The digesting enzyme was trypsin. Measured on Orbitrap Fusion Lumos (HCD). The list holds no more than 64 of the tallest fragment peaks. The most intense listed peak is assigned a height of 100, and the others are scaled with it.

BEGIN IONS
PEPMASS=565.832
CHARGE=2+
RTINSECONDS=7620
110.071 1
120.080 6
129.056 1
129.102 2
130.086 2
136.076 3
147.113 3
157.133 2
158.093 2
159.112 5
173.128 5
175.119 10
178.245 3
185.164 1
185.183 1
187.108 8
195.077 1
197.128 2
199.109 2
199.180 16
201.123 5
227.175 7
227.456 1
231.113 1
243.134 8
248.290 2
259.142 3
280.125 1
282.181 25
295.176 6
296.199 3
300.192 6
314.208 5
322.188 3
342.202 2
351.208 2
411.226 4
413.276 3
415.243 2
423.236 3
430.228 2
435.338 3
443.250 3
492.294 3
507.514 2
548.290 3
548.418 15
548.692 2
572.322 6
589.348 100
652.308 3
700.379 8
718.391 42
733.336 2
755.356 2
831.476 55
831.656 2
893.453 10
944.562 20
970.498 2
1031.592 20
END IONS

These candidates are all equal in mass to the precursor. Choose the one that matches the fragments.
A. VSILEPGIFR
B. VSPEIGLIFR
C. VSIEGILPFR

Option: A; peptide: VSILEPGIFR. The b and y ions that match come to 12 for A, 5 for B and 7 for C.

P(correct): 99%
Ion assignments:
* 175.119 = y1
* 322.188 = y2
* 492.294 = y4
* 589.348 = y5
* 295.176 = y5^2+
* 718.391 = y6
* 831.476 = y7
* 944.562 = y8
* 1031.592 = y9
* 187.108 = b2
* 300.192 = b3
* 413.276 = b4
* 158.093 = y1-NH3
* 572.322 = y5-NH3
* 700.379 = y6-H2O
* 282.181 = b3-H2O
* 159.112 = a2
* 173.128 = SI-CO internal
* 199.180 = IL-CO internal
* 201.123 = SI internal
* 227.175 = IL internal
* 243.134 = LE internal
* 296.199 = SIL-H2O internal
* 314.208 = SIL internal
* 443.250 = SILE internal
* 120.080 = Imm-F